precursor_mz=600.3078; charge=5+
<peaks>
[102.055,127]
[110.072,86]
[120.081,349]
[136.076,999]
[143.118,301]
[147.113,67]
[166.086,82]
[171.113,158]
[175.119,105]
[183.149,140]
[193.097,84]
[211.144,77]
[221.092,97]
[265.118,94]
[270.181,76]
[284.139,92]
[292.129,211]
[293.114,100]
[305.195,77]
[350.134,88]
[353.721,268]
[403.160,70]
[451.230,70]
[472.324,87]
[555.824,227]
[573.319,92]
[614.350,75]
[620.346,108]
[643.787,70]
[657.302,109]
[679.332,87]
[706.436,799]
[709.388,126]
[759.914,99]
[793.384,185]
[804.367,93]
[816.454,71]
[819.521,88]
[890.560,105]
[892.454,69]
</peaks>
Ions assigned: 175.119 y1 +R; 472.324 y4 +AIL; 305.195 y5^2 +H; 706.436 y6 +P; 353.721 y6^2; 819.521 y7 +L; 890.560 y8 +A; 555.824 y10^2 +GY; 620.346 y11^2 +E; 171.113 b2 +GI; 270.181 b3 +V; 643.787 b13^2; 143.118 a2; 183.149 internal PI-28; 193.097 internal GY-28; 211.144 internal PI; 221.092 internal GY; 265.118 internal YE-28; 292.129 internal GYA; 293.114 internal YE; 350.134 internal YEG; 102.055 imm(E); 110.072 imm(H); 136.076 imm(Y)
Candidates: {"GIVM(ox)DSGDGVTHTVPIYEGYALPHAILR": "90%"}
Modifications: oxidation on M4; Chemical formula: C134H209N35O41S; Theoretical neutral mass: 2996.5066 Da; Matched intensity: 72%

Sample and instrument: Organism of origin: Homo sapiens. Sample details: material: saliva; clinical group: healthy; fraction: 4. Precursors were fragmented using HCD.